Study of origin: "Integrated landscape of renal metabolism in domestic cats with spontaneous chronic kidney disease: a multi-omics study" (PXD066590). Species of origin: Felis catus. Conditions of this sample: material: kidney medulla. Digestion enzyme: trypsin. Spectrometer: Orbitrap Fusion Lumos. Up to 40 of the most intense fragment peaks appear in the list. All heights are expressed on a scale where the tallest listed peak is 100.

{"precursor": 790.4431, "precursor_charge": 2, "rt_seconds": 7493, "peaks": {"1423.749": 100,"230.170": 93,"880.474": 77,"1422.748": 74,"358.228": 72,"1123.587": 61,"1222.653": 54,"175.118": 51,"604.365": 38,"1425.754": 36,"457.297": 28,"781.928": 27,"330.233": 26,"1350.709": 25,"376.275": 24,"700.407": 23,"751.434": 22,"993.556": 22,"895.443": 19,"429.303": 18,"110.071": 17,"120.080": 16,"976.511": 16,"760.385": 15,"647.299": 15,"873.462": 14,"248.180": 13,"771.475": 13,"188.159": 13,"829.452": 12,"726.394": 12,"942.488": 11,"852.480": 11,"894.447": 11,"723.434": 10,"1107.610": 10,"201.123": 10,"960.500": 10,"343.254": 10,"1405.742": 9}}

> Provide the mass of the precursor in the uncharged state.
The neutral mass is 1578.872 Da, from (m/z − 1.00728) × 2.

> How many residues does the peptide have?
Its length is 11 residues.

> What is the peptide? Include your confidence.
  (tmt)-QVFFELNGQLR | 99%

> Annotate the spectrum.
{"imm(F)": 120.080, "y1": 175.118, "whole tag": 230.170, "a1": 330.233, "b1": 358.228, "a2": 429.303, "b2": 457.297, "b3": 604.365, "y6": 700.407, "a4": 723.434, "b4": 751.434, "precursor-NH3 2+": 781.928, "y7": 829.452, "a5": 852.480, "b5": 880.474, "y8": 976.511, "b6": 993.556, "b7": 1107.610, "y9": 1123.587, "y10": 1222.653}

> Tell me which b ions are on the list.
b1, b2, b3, b4, b5, b6 and b7.

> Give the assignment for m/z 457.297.
The signal at m/z 457.297 corresponds to b2, namely the first 2 residues (QV), charge 1+.